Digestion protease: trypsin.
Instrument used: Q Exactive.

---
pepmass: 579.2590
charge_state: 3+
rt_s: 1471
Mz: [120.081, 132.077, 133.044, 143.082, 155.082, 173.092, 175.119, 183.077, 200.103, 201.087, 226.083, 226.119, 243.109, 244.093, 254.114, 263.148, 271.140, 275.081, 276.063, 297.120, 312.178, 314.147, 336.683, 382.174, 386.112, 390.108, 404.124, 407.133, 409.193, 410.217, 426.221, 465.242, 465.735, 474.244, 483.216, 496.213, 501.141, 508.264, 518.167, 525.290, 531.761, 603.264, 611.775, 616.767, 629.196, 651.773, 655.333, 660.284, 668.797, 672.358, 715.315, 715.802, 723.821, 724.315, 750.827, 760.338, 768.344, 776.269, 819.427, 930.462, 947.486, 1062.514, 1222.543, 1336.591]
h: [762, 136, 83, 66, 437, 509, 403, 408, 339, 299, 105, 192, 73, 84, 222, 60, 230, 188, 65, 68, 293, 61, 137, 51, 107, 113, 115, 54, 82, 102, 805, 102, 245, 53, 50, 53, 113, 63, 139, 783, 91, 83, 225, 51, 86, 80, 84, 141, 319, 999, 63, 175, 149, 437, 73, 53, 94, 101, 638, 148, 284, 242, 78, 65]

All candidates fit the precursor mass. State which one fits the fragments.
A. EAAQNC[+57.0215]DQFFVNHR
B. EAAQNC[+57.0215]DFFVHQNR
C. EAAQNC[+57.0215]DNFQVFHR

Which one? A, EAAQNC[+57.0215]DQFFVNHR. b and y ion matches: 19 for A, 13 for B and 12 for C.

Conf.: almost certain
Annotated peaks:
y1: 175.119
y2: 312.178
y3: 426.221
y4: 525.290
y4^2+: 263.148
y5: 672.358
y5^2+: 336.683
y6: 819.427
y6^2+: 410.217
y7: 947.486
y7^2+: 474.244
y8: 1062.514
y8^2+: 531.761
y9: 1222.543
y9^2+: 611.775
y10: 1336.591
y10^2+: 668.797
y12^2+: 768.344
b2: 201.087
y3-17: 409.193
y4-17: 508.264
y5-17: 655.333
y7-17: 930.462
y7-17^2+: 465.735
y9-17^2+: 603.264
y10-17^2+: 660.284
y11-18^2+: 723.821
y11-17^2+: 724.315
b2-18: 183.077
b3-18: 254.114
b4-18: 382.174
b5-18: 496.213
a2: 173.092
internal-AA: 143.082
internal-AQ: 200.103
internal-QN: 243.109
internal-DQ: 244.093
internal-AAQ: 271.140
internal-NC[+57.0215]: 275.081
internal-C[+57.0215]D: 276.063
internal-AQN: 314.147
internal-NC[+57.0215]D: 390.108
internal-C[+57.0215]DQ: 404.124
internal-QNC[+57.0215]D: 518.167
immonium F: 120.081
immonium C(cam): 133.044